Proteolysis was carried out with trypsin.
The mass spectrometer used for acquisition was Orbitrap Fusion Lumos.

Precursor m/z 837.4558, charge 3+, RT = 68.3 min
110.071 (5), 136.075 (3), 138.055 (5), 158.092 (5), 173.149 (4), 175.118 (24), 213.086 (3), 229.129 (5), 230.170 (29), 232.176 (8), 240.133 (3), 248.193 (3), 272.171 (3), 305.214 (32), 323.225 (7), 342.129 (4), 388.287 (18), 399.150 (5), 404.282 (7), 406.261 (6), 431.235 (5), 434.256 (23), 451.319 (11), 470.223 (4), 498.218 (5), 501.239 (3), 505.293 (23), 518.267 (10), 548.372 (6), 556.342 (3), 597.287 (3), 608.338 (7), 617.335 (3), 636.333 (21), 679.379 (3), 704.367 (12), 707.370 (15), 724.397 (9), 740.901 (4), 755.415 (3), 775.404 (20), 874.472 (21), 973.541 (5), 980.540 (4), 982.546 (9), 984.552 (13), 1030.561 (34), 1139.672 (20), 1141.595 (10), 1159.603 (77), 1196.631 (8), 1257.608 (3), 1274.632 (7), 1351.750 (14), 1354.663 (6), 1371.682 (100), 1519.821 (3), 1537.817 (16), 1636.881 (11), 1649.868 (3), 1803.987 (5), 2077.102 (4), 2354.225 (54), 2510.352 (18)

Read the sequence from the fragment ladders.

The neutral mass calculated from the precursor m/z 837.4558 and charge 3+ is 2509.346 Da.

y ladder from the C-terminus, baseline water + proton = 19.018:
y1 175.118: +156.100 = R
y? 431.235: +256.117 = tentatively Q + Q
y? 518.267: +87.032 = S
y? 617.335: +99.068 = V
y? 704.367: +87.032 = S
y? 775.404: +71.037 = A
y? 874.472: +99.068 = V
y? 973.541: +99.069 = V
y? 1030.561: +57.020 = G
y? 1159.603: +129.042 = E
y? 1274.632: +115.029 = D
y? 1371.682: +97.050 = P
y? 1803.987: +432.305 = K(+304.21)
y? 2077.102: +273.115 = a mass that would fit C(+57.02) + L/I, or S + W
Final y -> MH+: 433.25 = E with the terminal +304.21

Beginning at a proton (1.007), read the b ions from the N-terminus:
b1 434.256: +433.249 = E with the terminal +304.21
b2 505.293: +71.037 = A
b3 636.333: +131.040 = M
b4 707.370: +71.037 = A
b5 1139.672: +432.302 = K(+304.21)
b7 1351.750: +212.078 = a mass that would fit D + P
b? 1537.817: +186.067 = a mass that would fit W, or A + D, or E + G
b? 1636.881: +99.064 = V

These steps get as far as (tmtpro)-EAMAK(tmtpro)PDEGVVASVS{256.117}R, leaving the gaps open.

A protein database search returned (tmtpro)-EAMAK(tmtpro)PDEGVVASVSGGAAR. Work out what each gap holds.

256.117: GGAA, 256.117 by calculation
Peptide mass: 2509.346 Da (calculated).

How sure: high
Matched peaks: 158.092 -> y1-NH3, 175.118 -> y1, 213.086 -> int(PD), 229.129 -> y2-NH3, 305.214 -> intact tag, 342.129 -> int(PDE), 399.150 -> int(PDEG), 406.261 -> a1, 431.235 -> y5, 434.256 -> b1, 498.218 -> int(PDEGV), 501.239 -> y6-NH3, 505.293 -> b2, 518.267 -> y6, 597.287 -> int(PDEGVV), 608.338 -> a3, 617.335 -> y7, 636.333 -> b3, 679.379 -> a4, 704.367 -> y8, 707.370 -> b4, 740.901 -> b8++, 775.404 -> y9, 874.472 -> y10, 973.541 -> y11, 1030.561 -> y12, 1139.672 -> b5, 1141.595 -> y13-H2O, 1159.603 -> y13, 1257.608 -> y14-NH3, 1274.632 -> y14, 1351.750 -> b7, 1354.663 -> y15-NH3, 1371.682 -> y15, 1537.817 -> b9, 1636.881 -> b10, 1803.987 -> y16, 2077.102 -> y19, 2510.352 -> parent